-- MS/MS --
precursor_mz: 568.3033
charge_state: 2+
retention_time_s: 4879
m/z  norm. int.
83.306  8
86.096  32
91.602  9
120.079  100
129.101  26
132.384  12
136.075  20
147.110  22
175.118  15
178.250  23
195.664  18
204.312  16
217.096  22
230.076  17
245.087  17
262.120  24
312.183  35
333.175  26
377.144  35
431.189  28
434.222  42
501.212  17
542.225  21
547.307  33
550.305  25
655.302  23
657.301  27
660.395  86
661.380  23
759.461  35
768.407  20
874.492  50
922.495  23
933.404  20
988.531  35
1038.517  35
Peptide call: FNN[Deamidated]VLLTADK, probability 0.99
Chemical formula: C51H82N12O17
Calculated monoisotopic mass: 1134.5921 Da
Mass error: -0.0 ppm
Matched intensity: 57%
Bond coverage: 8 of 9
Residues the ladder does not order: A8-D9
Assignments:
147.11  y1
333.18  y3
434.22  y4
547.31  y5
660.40  y6
759.46  y7
874.49  y8
988.53  y9
262.12  b2
377.14  b3
129.10  y1-H2O
245.09  b2-NH3
230.08  internal-NN[Deamidated]
86.10  imm L/I
120.08  imm F

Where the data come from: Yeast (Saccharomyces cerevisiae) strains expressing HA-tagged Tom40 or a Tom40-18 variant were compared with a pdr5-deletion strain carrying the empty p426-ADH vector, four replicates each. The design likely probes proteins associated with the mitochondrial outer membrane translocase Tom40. The sample: organism: Saccharomyces cerevisiae. The peptides come from proteins digested with trypsin. Acquired with HCD fragmentation.